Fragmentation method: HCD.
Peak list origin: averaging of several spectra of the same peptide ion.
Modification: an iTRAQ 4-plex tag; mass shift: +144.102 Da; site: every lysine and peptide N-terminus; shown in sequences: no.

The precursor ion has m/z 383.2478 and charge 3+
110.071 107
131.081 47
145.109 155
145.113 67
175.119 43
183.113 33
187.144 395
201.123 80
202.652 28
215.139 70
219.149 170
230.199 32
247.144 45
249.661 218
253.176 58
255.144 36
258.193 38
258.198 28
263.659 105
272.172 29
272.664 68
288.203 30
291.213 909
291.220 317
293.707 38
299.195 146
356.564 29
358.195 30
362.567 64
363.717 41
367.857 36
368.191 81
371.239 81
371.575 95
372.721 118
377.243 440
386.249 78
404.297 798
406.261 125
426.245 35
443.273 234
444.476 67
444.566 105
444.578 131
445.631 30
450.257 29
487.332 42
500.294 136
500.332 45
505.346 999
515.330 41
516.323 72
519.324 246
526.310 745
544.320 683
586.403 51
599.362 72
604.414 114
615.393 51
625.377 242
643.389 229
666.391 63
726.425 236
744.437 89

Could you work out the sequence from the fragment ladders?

With m/z 383.2478 and charge 3+, the precursor has a neutral mass of 1146.722 Da.

The y ions, taken from the C-terminus, build up from water plus a proton (19.018):
y1 291.213: +272.195 = K(+144.10)
y2 404.297: +113.084 = L/I
y3 505.346: +101.049 = T
y4 604.414: +99.068 = V
Remainder from the last y ion to MH+: 543.31 = unidentified residues

The b series goes from the N-terminus, and its starting value is a proton (1.007):
b1 258.193: +257.186 = L/I with the terminal +144.10
b2 386.249: +128.056 = Q
b3 443.273: +57.024 = G
b4 544.320: +101.047 = T
b5 643.389: +99.069 = V
b6 744.437: +101.048 = T
Mass difference, last b ion to MH+ minus H2O: 385.28 = a gap (could be K(+144.10) + L/I, in either order)

Sequence matched: LQGTVTLK (theoretical mass 1146.722 Da). The steps do not tell L from I, so the letters chosen there are not shown by the ladders.

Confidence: very strong
Fragment ions: y1 291.213, y2 404.297, y2(2+) 202.652, y3 505.346, y3(2+) 253.176, y4 604.414, b1 258.193, b2 386.249, b3 443.273, b4 544.320, b5 643.389, b6 744.437, y3-H2O 487.332, y4-H2O 586.403, y4-H2O(2+) 293.707, b3-NH3 426.245, b4-H2O 526.310, b5-H2O 625.377, b6-H2O 726.425, a1 230.199, a4 516.323, a5 615.393, parent-H2O(3+) 377.243, internal-TV-H2O 183.113, internal-TL-CO 187.144, internal-TV 201.123, internal-TL 215.139, intact tag 145.109